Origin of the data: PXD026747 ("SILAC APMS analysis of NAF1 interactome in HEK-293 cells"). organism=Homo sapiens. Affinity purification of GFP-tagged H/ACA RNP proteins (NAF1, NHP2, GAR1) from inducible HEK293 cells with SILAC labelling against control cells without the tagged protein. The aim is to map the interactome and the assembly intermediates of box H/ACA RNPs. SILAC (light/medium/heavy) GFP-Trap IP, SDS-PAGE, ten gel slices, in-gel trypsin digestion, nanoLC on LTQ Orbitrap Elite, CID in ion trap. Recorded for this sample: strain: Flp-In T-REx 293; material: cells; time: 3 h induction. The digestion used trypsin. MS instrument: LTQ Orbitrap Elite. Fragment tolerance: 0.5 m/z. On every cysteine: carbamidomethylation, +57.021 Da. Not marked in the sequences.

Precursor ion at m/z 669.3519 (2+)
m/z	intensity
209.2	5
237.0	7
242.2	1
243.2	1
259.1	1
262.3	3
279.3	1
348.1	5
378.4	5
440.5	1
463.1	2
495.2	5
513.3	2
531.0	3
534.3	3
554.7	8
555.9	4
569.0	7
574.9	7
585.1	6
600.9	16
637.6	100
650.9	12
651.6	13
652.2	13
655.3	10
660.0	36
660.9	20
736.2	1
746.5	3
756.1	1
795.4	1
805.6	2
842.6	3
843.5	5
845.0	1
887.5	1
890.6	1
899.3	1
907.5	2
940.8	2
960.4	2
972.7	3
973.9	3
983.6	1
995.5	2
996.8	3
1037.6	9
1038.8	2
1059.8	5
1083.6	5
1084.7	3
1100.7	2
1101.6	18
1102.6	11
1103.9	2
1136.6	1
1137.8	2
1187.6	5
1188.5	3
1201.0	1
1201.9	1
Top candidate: HVEEGK[Label:2H(4)]M[Oxidation]EVQK[Label:2H(4)] - 99%
Modifications: a SILAC label on K6, oxidation on M7 and a SILAC label on K11
Chemical formula: C55H84[2H]8N16O20S
Calculated monoisotopic mass: 1336.6897 Da
Precursor mass error: -0.3 ppm
Backbone bonds with an ion: 6 of 10
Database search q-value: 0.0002
What each peak is: 209.2 is a2, 262.3 is y2-NH3, 279.3 is y2, 348.1 is b3-H2O, 378.4 is y3, 495.2 is b4, 534.3 is b5-H2O, 600.9 is y10++, 660.0 is prec-H2O++, 843.5 is y7, 960.4 is b8, 1083.6 is y9-H2O, 1101.6 is y9, 1102.6 is y9 13C, 1187.6 is b10, 1188.5 is b10 13C